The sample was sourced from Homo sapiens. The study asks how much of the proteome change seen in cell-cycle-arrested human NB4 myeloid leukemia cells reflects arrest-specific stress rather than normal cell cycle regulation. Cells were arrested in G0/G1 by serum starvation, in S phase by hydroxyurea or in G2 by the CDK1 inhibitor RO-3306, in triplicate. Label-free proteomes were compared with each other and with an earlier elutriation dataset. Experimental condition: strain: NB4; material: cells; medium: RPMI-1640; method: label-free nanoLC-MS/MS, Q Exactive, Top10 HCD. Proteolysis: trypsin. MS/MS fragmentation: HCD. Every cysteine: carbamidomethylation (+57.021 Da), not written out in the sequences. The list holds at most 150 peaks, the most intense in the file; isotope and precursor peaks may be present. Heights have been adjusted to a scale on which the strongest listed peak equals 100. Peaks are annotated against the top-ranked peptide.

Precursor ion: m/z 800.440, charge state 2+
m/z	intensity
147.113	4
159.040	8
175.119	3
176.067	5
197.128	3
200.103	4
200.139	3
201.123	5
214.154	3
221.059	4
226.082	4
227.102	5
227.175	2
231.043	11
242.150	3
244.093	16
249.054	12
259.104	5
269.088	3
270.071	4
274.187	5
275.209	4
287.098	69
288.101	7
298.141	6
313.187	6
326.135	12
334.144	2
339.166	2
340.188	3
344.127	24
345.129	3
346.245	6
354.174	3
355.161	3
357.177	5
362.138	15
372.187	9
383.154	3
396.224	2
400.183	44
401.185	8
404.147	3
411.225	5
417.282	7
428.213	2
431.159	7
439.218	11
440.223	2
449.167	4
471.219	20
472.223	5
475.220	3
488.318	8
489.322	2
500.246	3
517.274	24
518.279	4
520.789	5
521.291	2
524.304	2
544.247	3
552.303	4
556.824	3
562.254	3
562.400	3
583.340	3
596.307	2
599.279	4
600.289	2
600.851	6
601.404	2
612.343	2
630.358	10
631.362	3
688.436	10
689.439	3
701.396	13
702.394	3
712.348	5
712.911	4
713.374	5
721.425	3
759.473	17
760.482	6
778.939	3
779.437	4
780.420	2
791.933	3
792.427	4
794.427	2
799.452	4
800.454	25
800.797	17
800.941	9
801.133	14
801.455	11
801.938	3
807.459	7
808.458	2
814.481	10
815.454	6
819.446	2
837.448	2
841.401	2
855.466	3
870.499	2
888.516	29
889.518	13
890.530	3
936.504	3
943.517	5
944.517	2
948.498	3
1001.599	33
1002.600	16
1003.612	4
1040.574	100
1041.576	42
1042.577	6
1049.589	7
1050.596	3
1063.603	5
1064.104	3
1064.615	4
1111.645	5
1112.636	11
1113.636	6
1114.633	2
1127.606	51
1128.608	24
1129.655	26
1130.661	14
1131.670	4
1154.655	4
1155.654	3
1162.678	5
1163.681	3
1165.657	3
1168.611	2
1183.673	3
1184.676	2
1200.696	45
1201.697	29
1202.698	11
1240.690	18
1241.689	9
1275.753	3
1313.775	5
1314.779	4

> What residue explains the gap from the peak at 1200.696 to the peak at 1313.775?
Observed 113.079, residue mass 113.084, matched to leucine or isoleucine (L/I).

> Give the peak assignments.
y1 147.113
b1 159.040
int. AQ 200.103
int. AK 200.139
int. SL 201.123
int. QI-CO 214.154
int. QI 242.150
a2 259.104
b2-H2O 269.088
b2-NH3 270.071
y2 275.209
b2 287.098
b2 isotope 288.101
int. QIA 313.187
y3 346.245
a3 372.187
b3-NH3 383.154
b3 400.183
b3 isotope 401.185
y4 417.282
b4 471.219
b4 isotope 472.223
y5 488.318
y5 isotope 489.322
y11-NH3^2+ 556.824
b5 599.279
y12^2+ 600.851
y6 601.404
y7 688.436
y7 isotope 689.439
y14-NH3^2+ 712.911
y14^2+ 721.425
y8 759.473
y8 isotope 760.482
parent-NH3^2+ 791.933
b7 841.401
y9-H2O 870.499
y9 888.516
y9 isotope 889.518
y10 1001.599
y10 isotope 1002.600
y10 2nd isotope 1003.612
y11-H2O 1111.645
y11-NH3 1112.636
y11-NH3 isotope 1113.636
y11-NH3 2nd isotope 1114.633
y11 1129.655
y11 isotope 1130.661
y11 2nd isotope 1131.670
y12-NH3 1183.673
y12-NH3 isotope 1184.676
y12 1200.696
y12 isotope 1201.697
y12 2nd isotope 1202.698
y13 1313.775
y13 isotope 1314.779

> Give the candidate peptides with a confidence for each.
- (carb)-DQIAQLEASLAAAKK, probability 99%

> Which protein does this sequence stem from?
Lamin-B1 (LMNB1, P20700), residues 168 to 182.

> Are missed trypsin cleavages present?
1 (after K14).

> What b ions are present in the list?
b1, b2, b3, b4, b5 and b7.

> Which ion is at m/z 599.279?
You are looking at b5 at m/z 599.279, which corresponds to the first 5 residues (DQIAQ), charge 1+.